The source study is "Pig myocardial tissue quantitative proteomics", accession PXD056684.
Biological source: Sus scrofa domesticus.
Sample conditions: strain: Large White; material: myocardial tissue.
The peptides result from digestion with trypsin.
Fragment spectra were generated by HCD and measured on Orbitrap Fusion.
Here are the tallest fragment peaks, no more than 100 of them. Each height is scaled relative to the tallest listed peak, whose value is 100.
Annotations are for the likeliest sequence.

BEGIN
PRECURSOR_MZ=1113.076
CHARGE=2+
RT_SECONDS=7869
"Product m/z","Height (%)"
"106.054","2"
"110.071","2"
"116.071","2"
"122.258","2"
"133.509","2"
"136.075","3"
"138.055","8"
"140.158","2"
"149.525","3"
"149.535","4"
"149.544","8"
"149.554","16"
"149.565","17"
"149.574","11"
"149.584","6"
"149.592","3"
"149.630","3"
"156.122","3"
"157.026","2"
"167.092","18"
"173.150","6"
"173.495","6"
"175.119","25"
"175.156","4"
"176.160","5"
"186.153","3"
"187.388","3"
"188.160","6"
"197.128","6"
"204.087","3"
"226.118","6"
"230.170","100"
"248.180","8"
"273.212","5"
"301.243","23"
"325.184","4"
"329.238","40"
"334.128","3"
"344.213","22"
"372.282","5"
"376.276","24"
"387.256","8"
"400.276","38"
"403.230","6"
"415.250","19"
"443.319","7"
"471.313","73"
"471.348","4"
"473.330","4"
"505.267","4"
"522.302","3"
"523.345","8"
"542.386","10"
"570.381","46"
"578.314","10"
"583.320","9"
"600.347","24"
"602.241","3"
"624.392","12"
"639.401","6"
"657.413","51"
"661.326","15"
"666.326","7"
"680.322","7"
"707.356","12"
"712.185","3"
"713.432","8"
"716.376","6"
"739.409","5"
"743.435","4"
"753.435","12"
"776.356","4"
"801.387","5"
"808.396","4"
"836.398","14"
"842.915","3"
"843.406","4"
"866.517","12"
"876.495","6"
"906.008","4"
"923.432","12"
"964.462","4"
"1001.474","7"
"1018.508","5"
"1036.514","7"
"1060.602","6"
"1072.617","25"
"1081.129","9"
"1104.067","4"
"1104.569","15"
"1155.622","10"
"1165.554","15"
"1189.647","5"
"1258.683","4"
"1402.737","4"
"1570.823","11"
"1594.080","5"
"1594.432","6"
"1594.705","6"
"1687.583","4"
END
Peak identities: 376.276 = y1 +K(tmt), 523.345 = y2 +F, 624.392 = y3 +T, 753.435 = y4 +E, 866.517 = y5 +L, 1060.602 = y6 +H(cam), 1189.647 = y7 +E, 344.213 = b1 +(tmt)-N, 415.250 = b2 +A, 578.314 = b3 +Y, 707.356 = b4 +E, 836.398 = b5 +E, 923.432 = b6 +S, 1036.514 = b7 +L, 1165.554 = b8 +E, 680.322 = b9^2+ +H(cam), 801.387 = b11^2+ +LE, 1018.508 = b7-H2O, 387.256 = a2, 1104.067 = precursor-H2O^2+, 1104.569 = precursor-NH3^2+, 110.071 = imm(H), 136.075 = imm(Y), 230.170 = intact tag
Peptide: (tmt)-NAYEESLEH(cam)LETFK(tmt) 90%
Mods: a TMT 6/10/11-plex tag on the N-terminus, carbamidomethylation on H9 and a TMT 6/10/11-plex tag on K14
Formula: C94[13C]8H155N21[15N]2O32
Calculated monoisotopic mass: 2224.1418 Da
Bonds covered: 13 of 13
Precursor neutral mass: 2224.137 Da